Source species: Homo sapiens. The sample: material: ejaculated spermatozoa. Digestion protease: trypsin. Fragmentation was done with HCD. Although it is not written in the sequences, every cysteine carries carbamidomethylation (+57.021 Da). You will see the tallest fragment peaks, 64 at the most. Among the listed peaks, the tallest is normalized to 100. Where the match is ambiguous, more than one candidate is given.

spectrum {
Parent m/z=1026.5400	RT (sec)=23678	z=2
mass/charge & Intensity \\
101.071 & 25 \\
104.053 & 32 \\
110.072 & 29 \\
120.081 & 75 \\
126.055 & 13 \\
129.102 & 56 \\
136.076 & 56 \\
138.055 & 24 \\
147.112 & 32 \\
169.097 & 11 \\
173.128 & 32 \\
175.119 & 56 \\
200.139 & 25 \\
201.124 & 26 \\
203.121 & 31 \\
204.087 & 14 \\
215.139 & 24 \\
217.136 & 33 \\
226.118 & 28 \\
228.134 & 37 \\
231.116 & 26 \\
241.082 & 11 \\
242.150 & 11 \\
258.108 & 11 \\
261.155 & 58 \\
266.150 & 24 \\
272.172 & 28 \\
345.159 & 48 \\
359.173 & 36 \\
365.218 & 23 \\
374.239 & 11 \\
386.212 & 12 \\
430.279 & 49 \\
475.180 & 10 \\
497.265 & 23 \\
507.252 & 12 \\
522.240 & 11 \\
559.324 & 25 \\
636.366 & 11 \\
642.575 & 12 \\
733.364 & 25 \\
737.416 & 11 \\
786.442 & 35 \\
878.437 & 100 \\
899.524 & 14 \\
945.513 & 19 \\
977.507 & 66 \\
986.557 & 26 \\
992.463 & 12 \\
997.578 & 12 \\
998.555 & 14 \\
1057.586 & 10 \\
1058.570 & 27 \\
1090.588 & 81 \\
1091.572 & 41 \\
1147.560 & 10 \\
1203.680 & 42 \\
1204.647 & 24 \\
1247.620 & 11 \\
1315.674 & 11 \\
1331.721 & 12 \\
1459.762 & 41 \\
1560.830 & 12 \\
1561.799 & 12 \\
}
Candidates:
* MVNFTGAQIIVGFEDGVVR (0.90)
Modifications: none; Molecular formula: C92H146N24O27S; Matched intensity: 37%; From protein: Cilia- and flagella-associated protein 44 (CFAP44, Q96MT7); Location: 523-541; Taxon: Homo sapiens; Order not shown by the fragments: M1-V2, T5-A7, G12-D15, G16-V18
Peak assignments: 101.071 [immonium Q] | 104.053 [immonium M] | 120.081 [immonium F] | 175.119 [y1] | 203.121 [a2] | 231.116 [b2] | 345.159 [b3] | 430.279 [y4] | 878.437 [y8] | 977.507 [y9] | 1090.588 [y10] | 1203.680 [y11] | 1331.721 [y12] | 1560.830 [y15]